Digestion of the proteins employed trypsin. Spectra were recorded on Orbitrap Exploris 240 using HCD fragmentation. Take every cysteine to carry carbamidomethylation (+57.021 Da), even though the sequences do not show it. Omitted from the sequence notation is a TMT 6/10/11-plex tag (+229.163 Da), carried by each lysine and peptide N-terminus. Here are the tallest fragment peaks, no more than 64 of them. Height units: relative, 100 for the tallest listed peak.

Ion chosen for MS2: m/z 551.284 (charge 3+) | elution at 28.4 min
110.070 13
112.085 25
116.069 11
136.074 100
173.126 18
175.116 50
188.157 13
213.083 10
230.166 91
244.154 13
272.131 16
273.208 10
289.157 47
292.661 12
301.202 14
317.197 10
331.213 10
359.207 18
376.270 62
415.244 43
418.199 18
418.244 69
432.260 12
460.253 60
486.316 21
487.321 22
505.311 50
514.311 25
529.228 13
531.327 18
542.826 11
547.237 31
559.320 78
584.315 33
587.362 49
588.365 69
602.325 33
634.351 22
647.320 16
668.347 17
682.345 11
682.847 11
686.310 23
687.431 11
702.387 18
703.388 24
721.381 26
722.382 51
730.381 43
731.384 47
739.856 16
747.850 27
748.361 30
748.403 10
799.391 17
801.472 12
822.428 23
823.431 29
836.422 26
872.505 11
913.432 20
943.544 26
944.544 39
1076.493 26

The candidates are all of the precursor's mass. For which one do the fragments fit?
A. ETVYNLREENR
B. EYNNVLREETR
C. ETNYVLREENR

A (ETVYNLREENR). Number of matched b and y ions: 11 for A, 3 for B and 9 for C.

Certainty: 99%
Interpreted peaks:
112.085: imm(R-NH3)
136.074: imm(Y)
175.116: y1
230.166: cleaved tag
272.131: y2-NH3
289.157: y2
331.213: a1
359.207: b1
418.199: y3
432.260: a2
460.253: b2
529.228: y4-H2O
531.327: a3
547.237: y4
559.320: b3
647.320: y10²⁺
682.345: b9²⁺
682.847: b9²⁺ 13C
686.310: y5-NH3
722.382: b4
799.391: y6-NH3
836.422: b5
913.432: y7-NH3
1076.493: y8-NH3